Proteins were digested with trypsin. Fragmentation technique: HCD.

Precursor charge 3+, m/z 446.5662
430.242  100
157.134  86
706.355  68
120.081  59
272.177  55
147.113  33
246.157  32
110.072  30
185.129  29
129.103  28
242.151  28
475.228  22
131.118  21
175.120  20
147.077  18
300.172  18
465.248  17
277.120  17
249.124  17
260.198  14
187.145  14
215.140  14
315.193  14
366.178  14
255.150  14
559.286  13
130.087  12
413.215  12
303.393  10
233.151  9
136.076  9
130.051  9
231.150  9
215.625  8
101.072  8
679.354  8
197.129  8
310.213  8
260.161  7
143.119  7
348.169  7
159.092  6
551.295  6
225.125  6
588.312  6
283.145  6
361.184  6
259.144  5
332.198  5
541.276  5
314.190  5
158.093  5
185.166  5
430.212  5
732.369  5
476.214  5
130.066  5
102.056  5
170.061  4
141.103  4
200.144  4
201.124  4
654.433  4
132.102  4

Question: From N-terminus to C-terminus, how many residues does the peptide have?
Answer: 12 residues long.

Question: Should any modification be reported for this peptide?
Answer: Modifications to report: none.

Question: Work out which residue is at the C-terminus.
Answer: The residue is arginine (R).

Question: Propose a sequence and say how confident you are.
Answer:
* EVHVPSTINDAR, very strong

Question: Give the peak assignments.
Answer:
a1: 102.056
imm. H: 110.072
y1-NH3: 158.093
y1: 175.120
a2: 201.124
y2: 246.157
b3-H2O: 348.169
y3: 361.184
b3: 366.178
b4: 465.248
y4: 475.228
y5: 588.312
b7-H2O: 732.369

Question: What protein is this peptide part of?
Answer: Adrenodoxin-like protein 2, mitochondrial (Fdx2, Q8SZA8), residues 139 to 150.

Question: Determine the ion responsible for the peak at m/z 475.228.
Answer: The ion observed at m/z 475.228 is y4. It represents the last 4 residues (NDAR), charge 1+.

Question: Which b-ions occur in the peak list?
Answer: b3 and b4.

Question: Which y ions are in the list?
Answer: y1, y2, y3, y4 and y5.